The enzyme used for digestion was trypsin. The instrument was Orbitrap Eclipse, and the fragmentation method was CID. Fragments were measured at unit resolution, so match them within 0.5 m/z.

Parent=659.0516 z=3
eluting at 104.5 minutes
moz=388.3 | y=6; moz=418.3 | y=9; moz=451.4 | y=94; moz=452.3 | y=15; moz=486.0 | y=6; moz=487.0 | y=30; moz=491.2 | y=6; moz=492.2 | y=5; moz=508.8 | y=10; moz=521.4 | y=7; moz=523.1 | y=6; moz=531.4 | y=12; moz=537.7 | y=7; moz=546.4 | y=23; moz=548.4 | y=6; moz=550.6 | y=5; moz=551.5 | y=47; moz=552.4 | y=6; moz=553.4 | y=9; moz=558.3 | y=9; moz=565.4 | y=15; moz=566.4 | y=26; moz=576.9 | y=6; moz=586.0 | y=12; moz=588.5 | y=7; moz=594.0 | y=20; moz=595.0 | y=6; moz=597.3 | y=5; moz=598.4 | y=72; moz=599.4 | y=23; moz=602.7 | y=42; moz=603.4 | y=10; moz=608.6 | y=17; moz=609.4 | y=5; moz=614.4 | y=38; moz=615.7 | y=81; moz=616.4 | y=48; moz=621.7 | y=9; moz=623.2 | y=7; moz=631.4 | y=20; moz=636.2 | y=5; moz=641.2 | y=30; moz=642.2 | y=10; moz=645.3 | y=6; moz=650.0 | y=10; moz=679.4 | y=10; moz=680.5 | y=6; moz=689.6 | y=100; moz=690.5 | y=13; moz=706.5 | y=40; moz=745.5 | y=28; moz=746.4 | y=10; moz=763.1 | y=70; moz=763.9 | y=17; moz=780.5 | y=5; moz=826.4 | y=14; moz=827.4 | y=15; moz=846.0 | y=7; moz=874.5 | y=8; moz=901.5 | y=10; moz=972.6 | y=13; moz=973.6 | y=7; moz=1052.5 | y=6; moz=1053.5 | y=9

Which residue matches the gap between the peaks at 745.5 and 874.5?
The spacing comes out at 129.0. That corresponds to glutamate (E), residue mass 129.0.

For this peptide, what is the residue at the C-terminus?
K (lysine).

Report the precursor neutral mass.
1974.133 Da. Working: subtract the proton mass 1.00728 from the m/z, then multiply by 3.

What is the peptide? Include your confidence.
(tmtpro)-LIALDAAEEFFK(tmtpro)
Estimated confidence: very strong

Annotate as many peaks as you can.
| m/z | ion |
|---|---|
| 451.4 | y(1) +K(tmtpro) |
| 598.4 | y(2) +F |
| 745.5 | y(3) +F |
| 874.5 | y(4) +E |
| 537.7 | y(6)++ +AE |
| 418.3 | b(1) +(tmtpro)-L |
| 531.4 | b(2) +I |
| 901.5 | b(6) |
| 972.6 | b(7) +A |
| 487.0 | b(7)++ |
| 551.5 | b(8)++ +E |
| 615.7 | b(9)++ +E |
| 689.6 | b(10)++ +F |
| 763.1 | b(11)++ +F |
| 452.3 | y(1) isotope |
| 599.4 | y(2) isotope |
| 746.4 | y(3) isotope |
| 973.6 | b(7) isotope |

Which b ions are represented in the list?
b1, b2, b6, b7, b8, b9, b10 and b11.

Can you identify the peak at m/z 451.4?
Ion: y(1). m/z: 451.4. Corresponds to the last residue (K), charge 1+.

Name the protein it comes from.
Melanoregulin (MREG, Q8N565), residues 173 to 184.

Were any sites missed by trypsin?
Missed cleavages: none.